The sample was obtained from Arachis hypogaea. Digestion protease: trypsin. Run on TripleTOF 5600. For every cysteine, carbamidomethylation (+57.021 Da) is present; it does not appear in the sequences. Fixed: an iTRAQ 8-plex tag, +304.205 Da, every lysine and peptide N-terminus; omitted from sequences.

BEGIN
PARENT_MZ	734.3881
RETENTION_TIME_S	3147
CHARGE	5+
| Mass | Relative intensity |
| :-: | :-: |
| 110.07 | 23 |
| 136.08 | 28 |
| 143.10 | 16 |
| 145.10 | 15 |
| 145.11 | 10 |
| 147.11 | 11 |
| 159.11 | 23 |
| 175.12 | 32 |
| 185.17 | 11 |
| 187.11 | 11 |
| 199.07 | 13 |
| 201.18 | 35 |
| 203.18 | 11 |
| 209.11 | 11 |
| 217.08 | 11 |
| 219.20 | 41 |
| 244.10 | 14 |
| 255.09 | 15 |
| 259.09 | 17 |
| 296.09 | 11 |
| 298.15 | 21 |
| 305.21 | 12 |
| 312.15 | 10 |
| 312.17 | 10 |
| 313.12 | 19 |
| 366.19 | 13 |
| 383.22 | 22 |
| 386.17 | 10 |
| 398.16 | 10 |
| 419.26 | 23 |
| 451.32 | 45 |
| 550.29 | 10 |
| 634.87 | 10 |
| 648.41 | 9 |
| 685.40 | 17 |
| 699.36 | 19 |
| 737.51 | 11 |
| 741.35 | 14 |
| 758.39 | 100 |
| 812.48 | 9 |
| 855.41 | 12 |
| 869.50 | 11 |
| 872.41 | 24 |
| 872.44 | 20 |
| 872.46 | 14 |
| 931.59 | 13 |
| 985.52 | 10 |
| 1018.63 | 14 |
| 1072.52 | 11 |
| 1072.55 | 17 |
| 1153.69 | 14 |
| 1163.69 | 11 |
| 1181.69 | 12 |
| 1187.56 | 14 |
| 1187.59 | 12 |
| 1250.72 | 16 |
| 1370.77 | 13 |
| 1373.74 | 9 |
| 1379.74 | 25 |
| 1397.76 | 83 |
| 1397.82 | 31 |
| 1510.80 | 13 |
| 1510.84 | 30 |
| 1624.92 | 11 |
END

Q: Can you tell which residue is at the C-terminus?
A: Arginine [R].

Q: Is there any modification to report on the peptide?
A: No, nothing to report.

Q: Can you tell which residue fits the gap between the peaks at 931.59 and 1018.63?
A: Between the peaks lies a gap of 87.04, matching serine (S), for which the residue mass is 87.03.

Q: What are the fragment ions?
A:
  110.07 Imm-H
  136.08 Imm-Y
  175.12 y1
  199.07 SE-H2O internal
  209.11 HA internal
  217.08 SE internal
  366.19 y3-NH3
  383.22 y3
  634.87 b6++
  737.51 b1
  741.35 y6-NH3
  758.39 y6
  812.48 b9++
  869.50 b10++
  872.41 y7
  931.59 b3
  1018.63 b4
  1072.55 y9
  1153.69 a5
  1163.69 b5-H2O
  1181.69 b5
  1187.56 y10
  1250.72 b6-H2O
  1379.74 b7-H2O
  1397.76 b7
  1510.84 b8

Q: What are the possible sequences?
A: KGHSYSEIINESVIESVDSLNPFMHAR
Assignment confidence: secure

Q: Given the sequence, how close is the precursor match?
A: The m/z calculates to 734.3858, so the error is +3.1 ppm.

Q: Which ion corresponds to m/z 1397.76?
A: Ion b7 is the peak at m/z 1397.76: the first 7 residues (KGHSYSE), charge 1+.

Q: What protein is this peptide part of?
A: Ketol-acid reductoisomerase, chloroplastic (Ahy_B03g066672, A0A445A4W1), residues 466 to 492; number of other genes with the same peptide: 1.

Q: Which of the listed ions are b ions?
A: b1, b3, b4, b5, b6, b7, b8, b9 and b10.